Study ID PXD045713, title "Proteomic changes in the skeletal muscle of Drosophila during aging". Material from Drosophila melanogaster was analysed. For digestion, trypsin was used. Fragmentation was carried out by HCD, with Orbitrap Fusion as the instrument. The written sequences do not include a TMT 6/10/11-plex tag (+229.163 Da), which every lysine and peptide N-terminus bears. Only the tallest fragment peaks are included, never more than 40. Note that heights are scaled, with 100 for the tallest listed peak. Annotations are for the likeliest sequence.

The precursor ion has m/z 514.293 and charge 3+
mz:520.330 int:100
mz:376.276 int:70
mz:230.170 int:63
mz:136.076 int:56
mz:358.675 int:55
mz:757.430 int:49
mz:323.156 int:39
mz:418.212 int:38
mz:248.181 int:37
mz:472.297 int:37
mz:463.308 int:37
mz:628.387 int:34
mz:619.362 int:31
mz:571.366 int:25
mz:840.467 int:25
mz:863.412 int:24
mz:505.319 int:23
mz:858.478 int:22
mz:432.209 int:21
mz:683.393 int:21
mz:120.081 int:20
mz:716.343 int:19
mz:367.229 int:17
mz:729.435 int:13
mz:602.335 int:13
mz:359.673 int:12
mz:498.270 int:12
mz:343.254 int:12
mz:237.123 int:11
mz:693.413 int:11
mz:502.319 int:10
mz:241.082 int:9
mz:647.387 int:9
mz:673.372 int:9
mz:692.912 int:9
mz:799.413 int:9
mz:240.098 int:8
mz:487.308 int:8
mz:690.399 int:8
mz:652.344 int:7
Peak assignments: 520.330 y3 | 376.276 y1 | 230.170 tag ion | 136.076 immonium Y | 757.430 b5 | 472.297 b2 | 463.308 y2 | 628.387 b4 | 571.366 b3 | 840.467 b6-H2O | 858.478 b6 | 683.393 y4 | 729.435 a5 | 343.254 b1 | 502.319 y3-H2O
Call: IEVGETYGSK, probability 99%
Mods: only the fixed ones; Calculated monoisotopic mass: 1539.8550 Da; Cleavages seen: 9 of 9; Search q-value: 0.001; From protein: ATP-dependent RNA helicase DHX15 homolog (Dhx15, Q7K3M5); Protein positions: 6-15; Protein's organism: Drosophila melanogaster; Precursor neutral mass: 1539.857 Da